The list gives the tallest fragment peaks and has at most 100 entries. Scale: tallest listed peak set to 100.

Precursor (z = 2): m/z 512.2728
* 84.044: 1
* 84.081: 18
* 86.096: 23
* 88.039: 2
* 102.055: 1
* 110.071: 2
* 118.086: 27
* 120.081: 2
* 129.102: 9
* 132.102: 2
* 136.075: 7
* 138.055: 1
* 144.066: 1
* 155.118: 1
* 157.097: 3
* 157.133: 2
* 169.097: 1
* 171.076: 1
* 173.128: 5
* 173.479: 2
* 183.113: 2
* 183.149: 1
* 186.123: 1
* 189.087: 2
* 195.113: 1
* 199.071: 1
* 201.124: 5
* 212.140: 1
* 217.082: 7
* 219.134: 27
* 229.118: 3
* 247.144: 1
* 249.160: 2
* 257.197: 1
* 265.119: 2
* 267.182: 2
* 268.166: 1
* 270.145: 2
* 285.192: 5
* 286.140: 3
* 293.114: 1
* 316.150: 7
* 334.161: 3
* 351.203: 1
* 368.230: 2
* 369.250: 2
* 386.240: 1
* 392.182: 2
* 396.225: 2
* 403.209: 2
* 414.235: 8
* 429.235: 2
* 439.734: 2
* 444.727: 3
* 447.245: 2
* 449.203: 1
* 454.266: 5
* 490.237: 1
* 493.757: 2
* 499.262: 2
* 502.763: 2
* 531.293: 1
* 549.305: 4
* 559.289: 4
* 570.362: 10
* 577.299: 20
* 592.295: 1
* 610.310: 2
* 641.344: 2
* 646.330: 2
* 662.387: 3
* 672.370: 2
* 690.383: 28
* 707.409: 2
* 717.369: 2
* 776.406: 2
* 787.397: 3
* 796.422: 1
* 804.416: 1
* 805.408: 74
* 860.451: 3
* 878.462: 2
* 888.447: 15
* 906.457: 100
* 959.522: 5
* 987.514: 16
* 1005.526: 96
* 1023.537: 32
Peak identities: 118.086 [y1 +V], 219.134 [y2 +T], 334.161 [y3 +D], 447.245 [y4 +L], 610.310 [y5 +Y], 186.123 [b2 +KG], 285.192 [b3 +V], 414.235 [b4 +E], 577.299 [b5 +Y], 690.383 [b6 +L], 805.408 [b7 +D], 403.209 [b7++], 906.457 [b8 +T], 201.124 [y2-H2O], 316.150 [y3-H2O], 429.235 [y4-H2O], 592.295 [y5-H2O], 169.097 [b2-NH3], 267.182 [b3-H2O], 268.166 [b3-NH3], 396.225 [b4-H2O], 559.289 [b5-H2O], 672.370 [b6-H2O], 787.397 [b7-H2O], 888.447 [b8-H2O], 444.727 [b8-H2O++], 257.197 [a3], 386.240 [a4], 549.305 [a5], 662.387 [a6], 878.462 [a8], 1023.537 [parent], 129.102 [internal-GV-CO], 157.097 [internal-GV], 189.087 [internal-DT-CO], 199.071 [internal-DT-H2O], 217.082 [internal-DT], 229.118 [internal-VE], 265.119 [internal-EY-CO], 286.140 [internal-GVE], 293.114 [internal-EY], 392.182 [internal-VEY], 449.203 [internal-GVEY], 84.044 [imm(E-H2O)], 84.081 [imm(K-NH3)], 86.096 [imm(L/I)], 88.039 [imm(D)], 102.055 [imm(E)], 136.075 [imm(Y)]
Best match: KGVEYLDTV (99%)
Elemental formula: C46H74N10O16 | Monoisotopic mass: 1022.5284 Da | Share of listed intensity explained: 71% | Protein: Very long chain fatty acid elongase 4 (ELOVL4, Q9GZR5) | Residues: 135-143 | Species: Homo sapiens | Neutral mass: 1022.531 Da | Residues the ladder does not order: K1-G2

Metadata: Taxonomy: Homo sapiens. Conditions of this sample: run type: fraction series; strain: SK-N-MC expressing HLA-A*02:01; material: cells; health: Ewing sarcoma; treatment: untreated; extract: HLA class I peptides (bb7.2 immunoprecipitation); fraction: 8. Digestion: none; peptides measured without protease treatment. Instrument used: Orbitrap Fusion.